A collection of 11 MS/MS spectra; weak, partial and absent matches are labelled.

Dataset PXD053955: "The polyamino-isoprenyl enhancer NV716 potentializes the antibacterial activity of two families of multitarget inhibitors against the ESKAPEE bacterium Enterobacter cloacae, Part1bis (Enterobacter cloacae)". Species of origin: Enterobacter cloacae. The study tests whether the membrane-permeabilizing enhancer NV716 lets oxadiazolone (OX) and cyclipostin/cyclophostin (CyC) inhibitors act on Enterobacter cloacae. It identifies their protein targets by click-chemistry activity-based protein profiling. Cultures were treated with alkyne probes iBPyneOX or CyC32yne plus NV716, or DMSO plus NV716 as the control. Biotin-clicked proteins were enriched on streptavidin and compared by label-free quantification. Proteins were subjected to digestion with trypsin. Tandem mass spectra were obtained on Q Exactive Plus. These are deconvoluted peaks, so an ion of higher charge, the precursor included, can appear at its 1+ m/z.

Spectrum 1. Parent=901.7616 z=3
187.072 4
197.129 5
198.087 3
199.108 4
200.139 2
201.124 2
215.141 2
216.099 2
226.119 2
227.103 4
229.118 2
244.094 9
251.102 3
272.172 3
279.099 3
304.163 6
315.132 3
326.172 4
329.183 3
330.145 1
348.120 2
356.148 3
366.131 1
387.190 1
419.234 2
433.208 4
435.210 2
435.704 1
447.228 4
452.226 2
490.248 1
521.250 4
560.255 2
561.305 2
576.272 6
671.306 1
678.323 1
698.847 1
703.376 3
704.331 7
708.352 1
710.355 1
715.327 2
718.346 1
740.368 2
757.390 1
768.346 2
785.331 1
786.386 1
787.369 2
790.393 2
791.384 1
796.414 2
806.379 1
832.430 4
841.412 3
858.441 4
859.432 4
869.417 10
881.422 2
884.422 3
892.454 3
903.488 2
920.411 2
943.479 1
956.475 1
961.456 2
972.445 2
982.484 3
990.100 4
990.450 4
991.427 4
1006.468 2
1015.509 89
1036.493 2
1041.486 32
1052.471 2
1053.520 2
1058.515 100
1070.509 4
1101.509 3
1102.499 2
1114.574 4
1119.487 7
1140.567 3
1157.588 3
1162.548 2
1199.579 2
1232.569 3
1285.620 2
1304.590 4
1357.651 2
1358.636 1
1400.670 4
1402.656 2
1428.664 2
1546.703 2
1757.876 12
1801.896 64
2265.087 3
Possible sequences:
* YSPVEGATANELADQVPEEVK[Carbamyl]EER [90%]
Modifications: carbamylation on K21 | Monoisotopic mass: 2702.2671 Da | Order not fixed by the main ion series: Y1-S2, P3-V4, G6-A7, T8-N10, V20-K21, E23-R24
Explained peaks: 1058.515 is y8, 1041.486 is y8-NH3, 1119.487 is b11, 704.331 is b7, 304.163 is y2, 576.272 is b5, 326.172 is PVE internal, 447.228 is b4, 990.450 is b10, 832.430 is y6, 1400.670 is y11, 433.208 is y3, 521.250 is y8-NH3(2+), 315.132 is ANE internal, 251.102 is b2, 1157.588 is y9, 1140.567 is y9-NH3, 1232.569 is b12, 703.376 is y5, 356.148 is PEE internal, 787.369 is b8-H2O, 961.456 is y7, 1285.620 is y10, 1546.703 is b15, 972.445 is b10-H2O, 330.145 is b3-H2O

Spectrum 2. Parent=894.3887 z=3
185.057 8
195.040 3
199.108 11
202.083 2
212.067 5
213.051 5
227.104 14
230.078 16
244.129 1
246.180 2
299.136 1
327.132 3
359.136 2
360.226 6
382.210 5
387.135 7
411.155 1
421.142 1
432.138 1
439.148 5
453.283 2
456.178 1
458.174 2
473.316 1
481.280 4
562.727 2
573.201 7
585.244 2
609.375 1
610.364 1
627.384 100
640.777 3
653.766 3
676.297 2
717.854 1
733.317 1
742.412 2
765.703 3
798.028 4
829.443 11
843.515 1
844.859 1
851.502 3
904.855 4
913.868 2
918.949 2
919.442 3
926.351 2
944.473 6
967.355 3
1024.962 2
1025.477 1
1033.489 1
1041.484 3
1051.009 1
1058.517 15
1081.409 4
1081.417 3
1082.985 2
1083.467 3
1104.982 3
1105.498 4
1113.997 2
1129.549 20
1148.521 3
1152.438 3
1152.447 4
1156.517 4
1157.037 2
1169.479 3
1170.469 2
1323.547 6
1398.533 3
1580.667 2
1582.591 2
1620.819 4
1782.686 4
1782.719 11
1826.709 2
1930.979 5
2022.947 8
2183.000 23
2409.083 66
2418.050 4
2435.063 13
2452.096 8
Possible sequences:
* DNPEC[Carbamidomethyl]ADQ[Deamidated]EHNAKANDQDPGLNVK isolated at M+1 [30%]
* DNPEC[Carbamidomethyl]ADQEHNAKAN[Deamidated]DQDPGLNVK isolated at M+1 [25%]
* DNPEC[Carbamidomethyl]ADQEHN[Deamidated]AKANDQDPGLNVK isolated at M+1 [25%]
* DNPEC[Carbamidomethyl]ADQEHNAKANDQ[Deamidated]DPGLNVK isolated at M+1 [10%]
Explained peaks for the first candidate: 627.384 is y6, 230.078 is b2, 573.201 is PEC[Carbamidomethyl]AD internal, 387.135 is PEC[Carbamidomethyl] internal, 360.226 is y3, 213.051 is b2-NH3, 212.067 is b2-H2O, 382.210 is PGLN internal, 439.148 is b4-NH3, 481.280 is PGLNV internal, 1620.819 is y15, 327.132 is b3, 202.083 is a2, 742.412 is y7, 458.174 is PEC[Carbamidomethyl]A internal, 246.180 is y2, 456.178 is b4, 610.364 is y6-NH3, 299.136 is a3, 473.316 is y4

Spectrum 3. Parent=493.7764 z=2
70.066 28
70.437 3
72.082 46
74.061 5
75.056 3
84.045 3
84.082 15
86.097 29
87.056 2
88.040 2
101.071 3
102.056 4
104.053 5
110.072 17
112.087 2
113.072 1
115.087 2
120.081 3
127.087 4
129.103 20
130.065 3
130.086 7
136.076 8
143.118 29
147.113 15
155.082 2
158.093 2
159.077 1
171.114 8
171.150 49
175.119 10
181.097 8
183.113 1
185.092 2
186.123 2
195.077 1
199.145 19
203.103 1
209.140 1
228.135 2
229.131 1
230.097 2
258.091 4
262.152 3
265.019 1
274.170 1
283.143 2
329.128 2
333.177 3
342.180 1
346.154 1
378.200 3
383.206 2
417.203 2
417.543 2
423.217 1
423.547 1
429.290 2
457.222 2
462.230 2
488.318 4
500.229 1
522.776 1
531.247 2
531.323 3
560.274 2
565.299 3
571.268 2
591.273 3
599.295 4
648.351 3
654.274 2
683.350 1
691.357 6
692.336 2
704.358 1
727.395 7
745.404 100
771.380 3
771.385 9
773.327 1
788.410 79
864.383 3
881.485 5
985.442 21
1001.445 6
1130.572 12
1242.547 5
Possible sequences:
* VVPC[Carbamidomethyl]AK[Carbamyl]AAK [90%]
Modifications: carbamidomethylation on C4 and carbamylation on K6 | Monoisotopic mass: 985.5379 Da | Order not fixed by the main ion series: A5-A8
Explained peaks: 788.410 is y7, 171.150 is a2, 72.082 is immonium V, 70.066 is immonium P, 129.103 is y1-H2O, 199.145 is b2, 147.113 is y1, 84.082 is immonium K-NH3, 130.086 is y1-NH3, 691.357 is y6, 771.380 is y7-NH3, 531.323 is y5, 571.268 is PC[Carbamidomethyl]AK[Carbamyl]A internal, 329.128 is PC[Carbamidomethyl]A internal, 500.229 is PC[Carbamidomethyl]AK[Carbamyl] internal

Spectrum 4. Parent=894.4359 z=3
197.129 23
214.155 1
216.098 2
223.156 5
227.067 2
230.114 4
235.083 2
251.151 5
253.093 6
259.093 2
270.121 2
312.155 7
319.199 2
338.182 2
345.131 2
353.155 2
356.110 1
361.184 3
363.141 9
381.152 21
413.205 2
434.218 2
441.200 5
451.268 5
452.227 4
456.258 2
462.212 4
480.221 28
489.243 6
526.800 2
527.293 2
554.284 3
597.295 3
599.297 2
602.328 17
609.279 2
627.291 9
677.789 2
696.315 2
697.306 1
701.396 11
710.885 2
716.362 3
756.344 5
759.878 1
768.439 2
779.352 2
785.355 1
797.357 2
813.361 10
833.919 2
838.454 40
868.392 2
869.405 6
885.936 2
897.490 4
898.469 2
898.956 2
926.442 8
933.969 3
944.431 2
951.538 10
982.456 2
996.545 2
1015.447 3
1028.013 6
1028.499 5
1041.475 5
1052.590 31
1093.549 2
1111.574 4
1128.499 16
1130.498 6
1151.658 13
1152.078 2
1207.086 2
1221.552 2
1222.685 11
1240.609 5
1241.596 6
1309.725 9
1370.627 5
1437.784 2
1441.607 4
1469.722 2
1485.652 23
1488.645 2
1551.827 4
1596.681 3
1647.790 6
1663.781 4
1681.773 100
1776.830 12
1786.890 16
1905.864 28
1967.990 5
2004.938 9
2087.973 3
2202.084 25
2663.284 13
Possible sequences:
* [Formyl]-HSQVFSTAEDNQSAVTIHVIQGER [60%]
* [Formyl]-HSQVFSTAEDNQSAVTIHVLQGER [25%]
* HS[Formyl]QVFSTAEDNQSAVTIHVIQGER [5%]
Explained peaks for the first candidate: 838.454 is y7, 1052.590 is y9, 480.221 is b4, 2202.084 is y20, 381.152 is b3, 602.328 is y5, 1151.658 is y10, 701.396 is y6, 1222.685 is y11, 951.538 is y8, 363.141 is b3-H2O, 627.291 is b5, 1309.725 is y12, 253.093 is b2, 489.243 is y4, 1028.013 is y19(2+), 251.151 is IH internal, 223.156 is IH-CO internal, 1967.990 is y18, 451.268 is VTIH internal, 462.212 is b4-H2O, 452.227 is a4, 1441.607 is b13-H2O, 1551.827 is y14, 361.184 is y3, 933.969 is y17(2+), 1015.447 is b9, 216.098 is SQ internal, 353.155 is a3, 710.885 is y13-NH3(2+), 696.315 is b6-H2O, 797.357 is b7-H2O, 609.279 is b5-H2O, 235.083 is b2-H2O, 982.456 is b18-NH3(2+), 677.789 is b12-H2O(2+), 868.392 is b8-H2O, 1437.784 is y13, 526.800 is y9(2+), 599.297 is a5

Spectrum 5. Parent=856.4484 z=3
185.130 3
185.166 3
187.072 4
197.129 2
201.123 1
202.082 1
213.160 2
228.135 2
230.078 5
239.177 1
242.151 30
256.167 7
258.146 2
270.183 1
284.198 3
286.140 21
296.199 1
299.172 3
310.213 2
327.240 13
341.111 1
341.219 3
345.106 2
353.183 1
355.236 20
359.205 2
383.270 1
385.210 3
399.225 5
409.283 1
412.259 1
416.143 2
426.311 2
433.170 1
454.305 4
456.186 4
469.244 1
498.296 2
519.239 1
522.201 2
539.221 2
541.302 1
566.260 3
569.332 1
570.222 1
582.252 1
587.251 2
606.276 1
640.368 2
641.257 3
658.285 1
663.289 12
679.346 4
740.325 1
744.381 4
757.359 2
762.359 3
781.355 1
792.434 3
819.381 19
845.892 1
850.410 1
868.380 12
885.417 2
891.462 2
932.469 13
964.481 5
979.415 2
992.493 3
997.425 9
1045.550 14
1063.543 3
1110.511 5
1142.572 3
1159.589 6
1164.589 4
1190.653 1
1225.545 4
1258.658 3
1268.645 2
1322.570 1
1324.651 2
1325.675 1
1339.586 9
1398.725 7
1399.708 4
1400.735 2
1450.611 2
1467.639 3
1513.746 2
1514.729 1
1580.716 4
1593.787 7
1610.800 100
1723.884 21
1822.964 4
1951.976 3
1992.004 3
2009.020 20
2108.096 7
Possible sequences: no reliable match

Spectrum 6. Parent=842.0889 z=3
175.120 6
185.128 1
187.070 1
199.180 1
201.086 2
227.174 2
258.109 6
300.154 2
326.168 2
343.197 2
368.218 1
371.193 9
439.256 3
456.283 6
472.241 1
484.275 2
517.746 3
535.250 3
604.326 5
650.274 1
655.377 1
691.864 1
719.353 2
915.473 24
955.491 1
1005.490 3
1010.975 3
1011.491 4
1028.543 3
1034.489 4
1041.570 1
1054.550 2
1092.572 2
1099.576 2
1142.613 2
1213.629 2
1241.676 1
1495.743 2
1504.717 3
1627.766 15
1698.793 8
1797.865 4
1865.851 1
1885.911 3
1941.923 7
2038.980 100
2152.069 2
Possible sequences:
* LGEALPGSVAPGNPLDLRDDASSDR isolated at M+2 [90%]
Modifications: none | Monoisotopic mass: 2521.2409 Da | Order not fixed by the main ion series: L1-E3, G7-S8, P11-D16, L17-D19, A21-D24
Explained peaks: 2038.980 is y20, 1627.766 is y15, 371.193 is b4, 1698.793 is y16, 1941.923 is y19, 258.109 is GEA internal, 175.120 is y1, 456.283 is a5, 1034.489 is y9, 1797.865 is y17, 1011.491 is y20-NH3(2+), 439.256 is PLDL internal, 535.250 is y5, 1010.975 is y20-H2O(2+), 517.746 is y9(2+), 484.275 is b5, 343.197 is a4, 201.086 is EA internal, 300.154 is b3, 2152.069 is y21, 326.168 is PLD internal, 185.128 is AL internal, 650.274 is y6, 187.070 is GE internal

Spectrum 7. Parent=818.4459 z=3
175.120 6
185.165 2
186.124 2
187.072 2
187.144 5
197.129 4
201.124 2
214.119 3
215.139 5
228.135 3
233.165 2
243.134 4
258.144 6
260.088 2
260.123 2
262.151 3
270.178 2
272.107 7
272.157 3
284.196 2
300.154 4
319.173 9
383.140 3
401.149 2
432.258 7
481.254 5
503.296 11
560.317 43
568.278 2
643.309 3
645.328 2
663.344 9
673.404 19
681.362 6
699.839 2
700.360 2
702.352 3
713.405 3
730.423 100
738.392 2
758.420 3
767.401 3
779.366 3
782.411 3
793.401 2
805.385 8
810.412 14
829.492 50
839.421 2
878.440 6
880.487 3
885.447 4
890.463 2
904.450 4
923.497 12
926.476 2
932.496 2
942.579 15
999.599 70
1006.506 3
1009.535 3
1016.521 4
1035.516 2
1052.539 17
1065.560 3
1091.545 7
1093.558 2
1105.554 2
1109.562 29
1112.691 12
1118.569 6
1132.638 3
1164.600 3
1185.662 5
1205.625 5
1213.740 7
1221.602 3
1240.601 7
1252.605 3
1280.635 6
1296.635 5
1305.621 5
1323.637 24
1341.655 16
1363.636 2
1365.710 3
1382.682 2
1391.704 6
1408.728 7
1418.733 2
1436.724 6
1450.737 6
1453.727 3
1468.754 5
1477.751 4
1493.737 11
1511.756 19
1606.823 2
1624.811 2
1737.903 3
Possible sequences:
* ATHK[Carbamyl]SIELEGMTLGLVGLGAIGSR [90%]
Modifications: carbamylation on K4 | Monoisotopic mass: 2452.3108 Da | Order not fixed by the main ion series: A1-K4, S5-E7
Explained peaks: 730.423 is y8, 999.599 is y11, 829.492 is y9, 560.317 is y6, 1109.562 is b10, 1323.637 is b12-H2O, 673.404 is y7, 1511.756 is b14, 1052.539 is b9, 1341.655 is b12, 942.579 is y10, 810.412 is b7, 1112.691 is y12, 923.497 is b8, 503.296 is y5, 1493.737 is b14-H2O, 319.173 is y3, 1240.601 is b11, 432.258 is y4, 1213.740 is y13, 1091.545 is b10-H2O, 258.144 is IGS internal, 1436.724 is b13-H2O, 175.120 is y1, 215.139 is TL internal, 481.254 is b4, 187.144 is TL-CO internal, 243.134 is IE internal, 300.154 is LEG internal, 197.129 is TL-H2O internal, 262.151 is y2, 228.135 is GLG internal, 1606.823 is b15-H2O, 201.124 is SI internal, 1035.516 is b9-NH3, 187.072 is EG internal, 284.196 is LGL internal

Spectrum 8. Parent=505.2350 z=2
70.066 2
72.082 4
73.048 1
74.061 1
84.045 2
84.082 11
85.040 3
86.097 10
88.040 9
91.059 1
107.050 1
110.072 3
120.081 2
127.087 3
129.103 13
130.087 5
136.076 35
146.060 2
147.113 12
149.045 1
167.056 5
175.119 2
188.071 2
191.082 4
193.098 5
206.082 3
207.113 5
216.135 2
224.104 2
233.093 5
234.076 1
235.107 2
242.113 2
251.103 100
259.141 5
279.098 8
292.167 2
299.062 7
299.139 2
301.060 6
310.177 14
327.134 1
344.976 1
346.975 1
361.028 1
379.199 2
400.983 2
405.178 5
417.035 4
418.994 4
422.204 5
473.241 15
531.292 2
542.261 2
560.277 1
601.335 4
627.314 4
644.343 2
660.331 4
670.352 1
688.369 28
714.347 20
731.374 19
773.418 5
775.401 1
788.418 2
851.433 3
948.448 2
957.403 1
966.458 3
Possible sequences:
* DYSK[Carbamyl]YYK [85%]
Modifications: carbamylation on K4 | Monoisotopic mass: 1008.4553 Da | Order not fixed by the main ion series: D1-Y2
Explained peaks: 251.103 is a2, 136.076 is immonium Y, 714.347 is y5-NH3, 731.374 is y5, 473.241 is y3, 310.177 is y2, 129.103 is y1-H2O, 147.113 is y1, 84.082 is immonium K-NH3, 88.040 is a1, 279.098 is b2, 422.204 is YSK[Carbamyl] internal, 130.087 is y1-NH3, 259.141 is SK[Carbamyl] internal, 627.314 is y4-NH3, 644.343 is y4, 292.167 is y2-H2O, 299.139 is YY-CO internal, 327.134 is YY internal

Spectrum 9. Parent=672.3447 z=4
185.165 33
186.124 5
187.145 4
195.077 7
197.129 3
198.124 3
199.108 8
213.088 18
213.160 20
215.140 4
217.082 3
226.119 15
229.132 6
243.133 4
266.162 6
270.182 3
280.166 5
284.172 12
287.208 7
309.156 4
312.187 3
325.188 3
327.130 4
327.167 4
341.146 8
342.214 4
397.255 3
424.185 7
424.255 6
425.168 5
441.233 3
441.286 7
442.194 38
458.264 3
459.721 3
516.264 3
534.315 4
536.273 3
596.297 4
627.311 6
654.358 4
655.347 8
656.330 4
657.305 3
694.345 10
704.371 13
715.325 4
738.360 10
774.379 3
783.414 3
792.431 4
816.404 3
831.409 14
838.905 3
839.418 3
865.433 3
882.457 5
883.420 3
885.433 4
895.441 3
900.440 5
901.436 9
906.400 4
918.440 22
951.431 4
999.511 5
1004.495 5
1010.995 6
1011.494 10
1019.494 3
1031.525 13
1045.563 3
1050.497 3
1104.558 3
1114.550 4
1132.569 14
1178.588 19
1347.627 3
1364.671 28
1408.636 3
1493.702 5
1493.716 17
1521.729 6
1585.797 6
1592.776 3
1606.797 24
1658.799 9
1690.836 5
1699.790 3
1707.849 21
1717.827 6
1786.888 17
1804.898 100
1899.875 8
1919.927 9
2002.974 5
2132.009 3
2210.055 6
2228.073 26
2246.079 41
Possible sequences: unassigned

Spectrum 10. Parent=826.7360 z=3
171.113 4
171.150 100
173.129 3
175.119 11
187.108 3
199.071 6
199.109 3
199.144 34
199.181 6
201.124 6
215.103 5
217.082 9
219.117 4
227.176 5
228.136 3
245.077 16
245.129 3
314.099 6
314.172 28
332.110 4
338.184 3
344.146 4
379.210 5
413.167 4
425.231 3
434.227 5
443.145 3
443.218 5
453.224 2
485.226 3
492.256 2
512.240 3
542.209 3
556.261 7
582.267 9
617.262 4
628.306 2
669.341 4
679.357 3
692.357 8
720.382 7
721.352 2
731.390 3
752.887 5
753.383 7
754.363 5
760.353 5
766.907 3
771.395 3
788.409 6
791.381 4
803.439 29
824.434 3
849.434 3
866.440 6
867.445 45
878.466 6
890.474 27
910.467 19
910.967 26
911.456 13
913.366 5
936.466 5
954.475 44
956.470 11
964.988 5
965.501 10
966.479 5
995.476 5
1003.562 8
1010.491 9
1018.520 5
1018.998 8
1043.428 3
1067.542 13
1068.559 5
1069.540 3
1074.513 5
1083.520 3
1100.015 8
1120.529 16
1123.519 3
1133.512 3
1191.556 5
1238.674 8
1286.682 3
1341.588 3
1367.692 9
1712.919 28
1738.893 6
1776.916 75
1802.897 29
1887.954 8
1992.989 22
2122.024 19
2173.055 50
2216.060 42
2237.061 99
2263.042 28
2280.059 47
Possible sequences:
* VVDESEPFAHEK[Carbamyl]LSPTLAM[Oxidation]YR [90%]
Modifications: carbamylation on K12 and oxidation on M19 | Monoisotopic mass: 2477.1897 Da | Order not fixed by the main ion series: S5-E6, P7-F8, P15-T16
Explained peaks: 171.150 is a2, 2280.059 is y19, 867.445 is y7, 954.475 is y8, 2216.060 is y19-CH4SO, 199.144 is b2, 1802.897 is y15-NH3, 2263.042 is y19-NH3, 314.172 is b3, 890.474 is y8-CH4SO, 910.967 is y15(2+)+i, 910.467 is y15(2+), 1067.542 is y9, 175.119 is y1, 582.267 is PFAHE internal, 1367.692 is y11, 1238.674 is y10, 1003.562 is y9-CH4SO, 556.261 is y4, 753.383 is y12(2+)+i, 878.466 is y15-CH4SO(2+), 788.409 is y13(2+), 314.099 is DES-H2O internal, 443.218 is b4, 434.227 is y7(2+), 936.466 is y8-H2O, 752.887 is y12(2+), 966.479 is y16-NH3(2+), 1018.520 is y17(2+), 1074.513 is y18-NH3(2+), 754.363 is b13-NH3(2+), 344.146 is VDE internal, 669.341 is y5, 332.110 is DES internal, 512.240 is b5-H2O, 849.434 is y7-H2O, 485.226 is y3, 338.184 is y2, 492.256 is y4-CH4SO, 453.224 is PFAH internal

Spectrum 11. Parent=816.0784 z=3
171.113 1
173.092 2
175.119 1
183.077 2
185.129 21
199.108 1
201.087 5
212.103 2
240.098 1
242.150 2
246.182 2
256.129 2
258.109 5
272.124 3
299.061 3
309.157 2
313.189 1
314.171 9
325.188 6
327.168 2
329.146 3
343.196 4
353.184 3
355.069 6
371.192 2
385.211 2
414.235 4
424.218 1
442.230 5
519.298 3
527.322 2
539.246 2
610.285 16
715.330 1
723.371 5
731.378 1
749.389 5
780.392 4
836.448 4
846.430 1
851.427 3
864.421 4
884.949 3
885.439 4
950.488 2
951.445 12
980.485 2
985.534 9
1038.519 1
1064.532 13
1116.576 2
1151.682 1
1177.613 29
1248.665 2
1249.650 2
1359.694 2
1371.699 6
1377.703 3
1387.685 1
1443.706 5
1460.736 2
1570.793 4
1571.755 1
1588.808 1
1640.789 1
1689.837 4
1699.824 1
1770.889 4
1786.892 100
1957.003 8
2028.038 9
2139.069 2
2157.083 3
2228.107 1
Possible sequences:
* LAEAGIPTQM[Carbamidomethyl]EALLSDTEC[Carbamidomethyl]LVK [40%]
* [Carbamidomethyl]-LAEAGIPTQMEALLSDTEC[Carbamidomethyl]LVK [35%]
The fragments leave the site open.
Explained peaks for the first candidate: 1177.613 is y10, 185.129 is b2, 1064.532 is y9, 951.445 is y8, 314.171 is b3, 749.389 is y6, 442.230 is b5, 258.109 is EAG internal, 864.421 is y7, 414.235 is a5, 1377.703 is y12, 272.124 is AEA internal, 519.298 is y4, 329.146 is AEAG internal, 327.168 is PTQ internal, 385.211 is b4, 246.182 is y2, 1248.665 is y11, 242.150 is AGI internal, 309.157 is PTQ-H2O internal, 1359.694 is y12-H2O, 371.192 is EAGI internal, 240.098 is EAG-H2O internal, 424.218 is b5-H2O, 731.378 is y6-H2O